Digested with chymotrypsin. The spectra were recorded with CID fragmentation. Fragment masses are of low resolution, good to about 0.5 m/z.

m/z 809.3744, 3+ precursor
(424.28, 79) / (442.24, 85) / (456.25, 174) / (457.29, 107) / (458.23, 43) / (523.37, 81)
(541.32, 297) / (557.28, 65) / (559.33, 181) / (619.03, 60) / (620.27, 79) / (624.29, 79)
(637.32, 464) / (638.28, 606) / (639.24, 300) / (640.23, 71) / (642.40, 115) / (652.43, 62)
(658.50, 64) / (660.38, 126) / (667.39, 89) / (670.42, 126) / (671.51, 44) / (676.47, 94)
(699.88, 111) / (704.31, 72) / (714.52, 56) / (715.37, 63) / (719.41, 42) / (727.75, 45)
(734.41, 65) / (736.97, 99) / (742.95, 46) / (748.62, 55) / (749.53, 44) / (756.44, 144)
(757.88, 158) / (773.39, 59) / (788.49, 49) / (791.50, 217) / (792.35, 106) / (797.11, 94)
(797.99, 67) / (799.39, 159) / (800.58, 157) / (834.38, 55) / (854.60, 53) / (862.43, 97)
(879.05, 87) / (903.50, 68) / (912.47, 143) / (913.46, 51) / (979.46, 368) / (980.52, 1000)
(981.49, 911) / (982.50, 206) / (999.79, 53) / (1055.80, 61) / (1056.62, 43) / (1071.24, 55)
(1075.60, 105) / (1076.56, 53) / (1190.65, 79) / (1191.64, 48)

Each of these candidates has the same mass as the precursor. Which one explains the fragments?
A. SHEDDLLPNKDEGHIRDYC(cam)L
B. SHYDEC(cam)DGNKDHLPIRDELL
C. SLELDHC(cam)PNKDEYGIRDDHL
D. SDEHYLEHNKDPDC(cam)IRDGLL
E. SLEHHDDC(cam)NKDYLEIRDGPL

SLEHHDDC(cam)NKDYLEIRDGPL, listed as E.

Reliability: 0.99
Peak annotations: [(557.28, "y5"), (619.03, "b10(2+)"), (652.43, "y6-H2O"), (667.39, "b11-H2O(2+)"), (670.42, "y6"), (671.51, "y6 M+1"), (676.47, "b11(2+)"), (699.88, "y17(3+)"), (719.41, "b6"), (757.88, "b12(2+)"), (797.11, "y13(2+)"), (799.39, "y7"), (834.38, "b7"), (854.60, "y14(2+)"), (879.05, "b14(2+)"), (912.47, "y8"), (913.46, "y8 M+1"), (980.52, "y16(2+)"), (1071.24, "b17(2+)"), (1075.60, "y9"), (1076.56, "y9 M+1"), (1190.65, "y10"), (1191.64, "y10 M+1")]